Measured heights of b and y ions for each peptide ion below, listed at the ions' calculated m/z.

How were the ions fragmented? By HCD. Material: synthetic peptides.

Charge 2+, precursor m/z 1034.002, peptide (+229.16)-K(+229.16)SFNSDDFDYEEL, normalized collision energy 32
132.102   2 y1
569.319   21 b6(2+)
587.428   5 b1
626.832   42 b7(2+)
674.460   2 b2
700.367   8 b8(2+)
757.880   100 b9(2+)
821.529   1 b3
839.412   21 b10(2+)
903.933   30 b11(2+)
935.571   3 b4
968.454   14 b12(2+)
1137.630   3 b6
1252.657   5 b7
1399.726   1 b8
1514.753   5 b9

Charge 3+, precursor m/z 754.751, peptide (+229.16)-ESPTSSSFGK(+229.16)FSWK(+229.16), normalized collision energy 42
359.213   100 b1
376.276   70 y1
446.245   62 b2
543.298   3 b3
562.355   32 y2
605.871   3 y6(2+)
644.345   9 b4
649.387   40 y3
679.405   3 y7(2+)
722.921   5 y8(2+)
731.377   12 b5
733.898   7 b10(2+)
766.437   4 y9(2+)
796.456   25 y4
807.432   5 b11(2+)
809.953   5 y10(2+)
818.409   11 b6
850.948   3 b12(2+)
905.441   10 b7
909.004   6 y12(2+)
952.520   4 y13(2+)
1109.531   5 b9
1210.735   5 y6

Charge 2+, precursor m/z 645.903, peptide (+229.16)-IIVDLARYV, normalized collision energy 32
281.150   12 y2
343.254   45 b1
456.338   15 b2
505.832   60 b7(2+)
555.407   4 b3
587.363   19 b8(2+)
621.372   94 y5
670.434   100 b4
736.399   8 y6
783.518   10 b5
835.467   15 y7
854.555   9 b6
948.551   42 y8

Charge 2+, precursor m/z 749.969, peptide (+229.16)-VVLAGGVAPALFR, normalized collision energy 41
175.119   44 y1
322.187   8 y2
329.239   100 b1
428.307   67 b2
435.271   5 y3
506.309   1 y4
541.391   36 b3
603.361   19 y5
612.428   17 b4
669.450   9 b5
674.398   9 y6
726.471   49 b6
773.467   4 y7
825.540   27 b7
830.488   7 y8
887.510   26 y9
896.577   27 b8
958.547   34 y10
1064.667   3 b10
1071.631   33 y11
1170.699   42 y12

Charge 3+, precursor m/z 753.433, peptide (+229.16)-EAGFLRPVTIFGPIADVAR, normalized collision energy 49
175.119   100 y1
246.156   13 y2
345.224   61 y3
359.213   38 b1
430.250   19 b2
452.266   8 b6(2+)
460.251   7 y4
487.271   52 b3
531.289   8 y5
600.851   13 b9(2+)
634.340   53 b4
644.373   5 y6
657.393   11 b10(2+)
730.927   6 b11(2+)
741.425   7 y7
747.424   17 b5
759.438   10 b12(2+)
798.447   11 y8
945.515   10 y9
1058.599   4 y10
1159.647   7 y11
1258.715   3 y12
1355.768   6 y13

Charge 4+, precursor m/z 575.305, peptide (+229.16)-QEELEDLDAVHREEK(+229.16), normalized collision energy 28
342.868   2 y6(3+)
358.229   4 b1
366.547   6 y7(3+)
376.276   4 y1
395.735   6 y4(2+)
404.889   5 y8(3+)
442.584   12 y9(3+)
464.264   20 y5(2+)
480.926   13 y10(3+)
487.271   15 b2
505.318   1 y2
513.798   19 y6(2+)
523.941   8 y11(3+)
549.317   44 y7(2+)
555.620   1 b12(3+)
561.635   4 y12(3+)
598.634   2 b13(3+)
606.830   100 y8(2+)
616.314   60 b3
634.361   1 y3
663.372   30 y9(2+)
720.886   60 y10(2+)
729.398   33 b4
785.407   31 y11(2+)
841.949   5 y12(2+)
858.441   7 b5
973.468   18 b6

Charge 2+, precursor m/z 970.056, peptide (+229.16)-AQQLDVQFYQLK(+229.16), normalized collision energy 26
301.207   30 b1
376.276   68 y1
429.266   31 b2
489.360   39 y2
557.324   35 b3
617.418   30 y3
670.409   33 b4
780.482   31 y4
785.435   100 b5
819.956   3 y11(2+)
884.504   37 b6
927.550   30 y5
1012.562   34 b7
1055.609   33 y6
1154.677   61 y7
1159.631   19 b8
1269.704   26 y8
1322.694   18 b9
1382.788   15 y9
1450.753   17 b10
1510.847   10 y10
1563.837   19 b11
1638.905   9 y11